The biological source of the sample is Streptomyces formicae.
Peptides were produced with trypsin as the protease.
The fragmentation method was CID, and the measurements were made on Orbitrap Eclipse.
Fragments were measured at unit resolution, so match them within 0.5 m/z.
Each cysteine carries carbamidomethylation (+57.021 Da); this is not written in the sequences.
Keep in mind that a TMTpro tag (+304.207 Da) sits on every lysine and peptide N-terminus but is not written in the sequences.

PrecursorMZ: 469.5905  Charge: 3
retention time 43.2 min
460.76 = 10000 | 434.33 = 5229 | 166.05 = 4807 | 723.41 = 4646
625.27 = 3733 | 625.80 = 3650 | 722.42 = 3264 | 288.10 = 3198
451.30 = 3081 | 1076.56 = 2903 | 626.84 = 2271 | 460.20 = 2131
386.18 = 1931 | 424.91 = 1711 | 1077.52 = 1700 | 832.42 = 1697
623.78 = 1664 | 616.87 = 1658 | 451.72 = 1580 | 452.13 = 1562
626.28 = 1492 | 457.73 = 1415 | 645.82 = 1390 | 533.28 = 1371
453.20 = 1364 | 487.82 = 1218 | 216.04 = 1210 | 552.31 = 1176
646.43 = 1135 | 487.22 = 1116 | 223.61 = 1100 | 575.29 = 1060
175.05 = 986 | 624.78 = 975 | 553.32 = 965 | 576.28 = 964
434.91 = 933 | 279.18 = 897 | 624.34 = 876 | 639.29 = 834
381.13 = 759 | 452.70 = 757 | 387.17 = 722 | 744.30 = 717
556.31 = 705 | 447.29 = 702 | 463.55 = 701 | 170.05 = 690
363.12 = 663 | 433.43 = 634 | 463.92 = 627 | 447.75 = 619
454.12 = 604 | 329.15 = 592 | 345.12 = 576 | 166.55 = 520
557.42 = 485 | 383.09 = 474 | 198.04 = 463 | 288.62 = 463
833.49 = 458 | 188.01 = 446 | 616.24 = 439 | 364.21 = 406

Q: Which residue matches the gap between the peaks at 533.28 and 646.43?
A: gap=113.15; residue=leucine or isoleucine (L/I); residue mass=113.08

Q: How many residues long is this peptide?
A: 9 amino acid residues.

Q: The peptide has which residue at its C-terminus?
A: Arginine (R)

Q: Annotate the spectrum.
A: {"175.05": "y1", "166.05": "y2²⁺", "223.61": "y3²⁺", "575.29": "y4", "288.10": "y4²⁺", "381.13": "y6²⁺", "487.22": "y8²⁺", "434.33": "b1", "533.28": "b2", "646.43": "b3", "832.42": "b5", "1076.56": "b7", "616.87": "b8²⁺", "279.18": "y4-H2O²⁺", "744.30": "y6-NH3", "463.92": "precursor-H2O³⁺", "833.49": "b5 13C", "1077.52": "b7 13C"}

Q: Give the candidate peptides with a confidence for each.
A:
1. EVLADEDRR - 99%

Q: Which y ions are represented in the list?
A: y1, y2, y3, y4, y6 and y8.

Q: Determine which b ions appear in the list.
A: b1, b2, b3, b5, b7 and b8.